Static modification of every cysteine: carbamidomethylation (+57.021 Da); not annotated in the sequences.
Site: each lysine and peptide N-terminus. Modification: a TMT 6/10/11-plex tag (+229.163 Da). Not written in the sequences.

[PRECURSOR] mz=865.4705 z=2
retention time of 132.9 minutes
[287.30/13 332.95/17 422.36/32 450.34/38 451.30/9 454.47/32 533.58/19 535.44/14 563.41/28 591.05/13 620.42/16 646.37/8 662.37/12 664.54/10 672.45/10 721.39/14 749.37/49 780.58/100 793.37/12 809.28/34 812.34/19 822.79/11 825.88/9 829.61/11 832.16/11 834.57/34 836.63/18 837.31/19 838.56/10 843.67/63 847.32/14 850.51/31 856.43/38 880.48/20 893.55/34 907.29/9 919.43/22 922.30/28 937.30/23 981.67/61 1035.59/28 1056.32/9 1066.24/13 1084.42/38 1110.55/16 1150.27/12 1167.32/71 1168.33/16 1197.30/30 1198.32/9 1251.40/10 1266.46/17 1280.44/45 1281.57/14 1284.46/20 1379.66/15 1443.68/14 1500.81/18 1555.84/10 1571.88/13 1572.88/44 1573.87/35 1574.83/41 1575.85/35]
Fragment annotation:
ion	m/z
y3	332.95
y6	646.37
y7	793.37
y8	880.48
y9	981.67
y10	1110.55
y11	1167.32
y12	1280.44
y13	1443.68
b1	287.30
b2	450.34
b3	563.41
b4	620.42
b5	749.37
b6	850.51
b7	937.30
b8	1084.42
b10	1284.46
b13	1555.84
b7-H2O	919.43
b10-H2O	1266.46
b11-H2O	1379.66
a2	422.36
a3	535.44
a5	721.39
prec-H2O²⁺	856.43
b2 M+1	451.30
y11 M+1	1168.33
y12 M+1	1281.57
Proposed sequence: GYLGETSFISIGTR
Probability: 0.99
Close rivals: none
Mods: only the fixed ones
Precursor error: +0.9 ppm
Share of listed intensity explained: 47%
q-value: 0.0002
Protein match: FRAS1-related extracellular matrix protein 2 (FREM2, Q5SZK8)
Order not shown by the fragments: I9-S10, G12-T13

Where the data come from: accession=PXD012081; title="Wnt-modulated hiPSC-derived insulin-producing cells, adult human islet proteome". This one is from Homo sapiens. Conditions of this sample: run type: fraction series; material: hiPSC-derived pancreatic endocrine cells and adult pancreatic islets (mixed in TMT pool); extract: basic pH reversed-phase peptide fraction. The protease here was trypsin. Measured on Orbitrap Fusion (CID). Fragments were measured at unit resolution, so match them within 0.5 m/z.